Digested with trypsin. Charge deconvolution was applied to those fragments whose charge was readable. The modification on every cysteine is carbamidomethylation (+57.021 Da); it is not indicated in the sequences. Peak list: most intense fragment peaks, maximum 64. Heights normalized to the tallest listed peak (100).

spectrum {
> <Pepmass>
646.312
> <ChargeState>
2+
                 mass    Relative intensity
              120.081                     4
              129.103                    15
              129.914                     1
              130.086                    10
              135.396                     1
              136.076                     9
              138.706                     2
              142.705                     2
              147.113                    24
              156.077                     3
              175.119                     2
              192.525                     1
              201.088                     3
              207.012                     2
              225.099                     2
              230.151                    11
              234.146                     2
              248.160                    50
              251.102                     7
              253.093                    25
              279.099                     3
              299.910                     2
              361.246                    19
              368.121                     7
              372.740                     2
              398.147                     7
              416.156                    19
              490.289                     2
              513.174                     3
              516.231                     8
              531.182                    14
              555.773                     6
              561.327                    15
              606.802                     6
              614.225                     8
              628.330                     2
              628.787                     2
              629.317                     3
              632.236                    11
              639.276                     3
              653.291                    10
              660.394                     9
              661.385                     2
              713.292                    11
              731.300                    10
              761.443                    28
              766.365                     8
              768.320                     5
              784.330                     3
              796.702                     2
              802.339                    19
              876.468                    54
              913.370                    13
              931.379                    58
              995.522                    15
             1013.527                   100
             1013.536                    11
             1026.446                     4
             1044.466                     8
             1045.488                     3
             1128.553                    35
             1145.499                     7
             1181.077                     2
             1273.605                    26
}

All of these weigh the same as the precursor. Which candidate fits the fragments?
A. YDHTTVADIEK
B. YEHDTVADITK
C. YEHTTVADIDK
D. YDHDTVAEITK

It's D: YDHDTVAEITK.

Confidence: confident
Matched peaks: 129.103 y1-H2O, 130.086 y1-NH3, 136.076 immonium Y, 147.113 y1, 201.088 internal-AE, 225.099 internal-DH-CO, 230.151 y2-H2O, 248.160 y2, 251.102 a2, 253.093 internal-DH, 279.099 b2, 361.246 y3, 368.121 internal-DHD, 398.147 b3-H2O, 416.156 b3, 490.289 y4, 513.174 b4-H2O, 531.182 b4, 555.773 y10-H2O²⁺, 561.327 y5, 614.225 b5-H2O, 632.236 b5, 660.394 y6, 713.292 b6-H2O, 731.300 b6, 761.443 y7, 784.330 b7-H2O, 802.339 b7, 876.468 y8, 913.370 b8-H2O, 931.379 b8, 995.522 y9-H2O, 1013.527 y9, 1026.446 b9-H2O, 1044.466 b9, 1128.553 y10